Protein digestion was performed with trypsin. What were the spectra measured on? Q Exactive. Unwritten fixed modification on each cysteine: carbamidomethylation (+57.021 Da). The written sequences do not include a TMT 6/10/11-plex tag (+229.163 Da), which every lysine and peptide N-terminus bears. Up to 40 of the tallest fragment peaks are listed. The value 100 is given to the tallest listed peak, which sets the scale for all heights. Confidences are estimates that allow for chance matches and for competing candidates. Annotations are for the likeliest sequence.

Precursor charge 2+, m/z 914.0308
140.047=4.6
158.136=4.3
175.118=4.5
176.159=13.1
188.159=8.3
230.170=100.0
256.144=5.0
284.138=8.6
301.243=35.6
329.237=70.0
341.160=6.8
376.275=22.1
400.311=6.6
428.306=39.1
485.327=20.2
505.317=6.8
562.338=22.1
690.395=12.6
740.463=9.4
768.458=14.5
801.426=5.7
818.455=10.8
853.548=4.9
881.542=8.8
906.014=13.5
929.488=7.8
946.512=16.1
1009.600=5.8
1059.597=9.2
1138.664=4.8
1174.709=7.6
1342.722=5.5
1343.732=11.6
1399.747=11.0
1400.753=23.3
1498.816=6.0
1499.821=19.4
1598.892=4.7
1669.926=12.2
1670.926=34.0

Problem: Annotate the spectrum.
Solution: 376.28 (y1 +K), 505.32 (y2 +E), 562.34 (y3 +G), 690.40 (y4 +Q), 818.46 (y5 +Q), 946.51 (y6 +Q), 1059.60 (y7 +I), 1342.72 (y9 +PW), 1399.75 (y10 +G), 1498.82 (y11 +V), 329.24 (b1 +V), 428.31 (b2 +V), 485.33 (b3 +G), 768.46 (b5 +PW), 881.54 (b6 +I), 1009.60 (b7 +Q), 801.43 (y5-NH3), 929.49 (y6-NH3), 301.24 (a1), 400.31 (a2), 740.46 (a5), 853.55 (a6), 256.14 (PW-CO internal), 284.14 (PW internal), 341.16 (GPW internal), 230.17 (whole tag)

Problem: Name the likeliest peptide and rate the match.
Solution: VVGPWIQQQGEK (prob. 99%)

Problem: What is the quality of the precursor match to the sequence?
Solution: The error is +0.8 ppm relative to the theoretical m/z of 914.0301.

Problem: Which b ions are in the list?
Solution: b1, b2, b3, b5, b6 and b7.

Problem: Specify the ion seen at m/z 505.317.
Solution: For m/z 505.317, the assignment is y2: the last 2 residues (EK), charge 1+.

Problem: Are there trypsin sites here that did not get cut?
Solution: None present.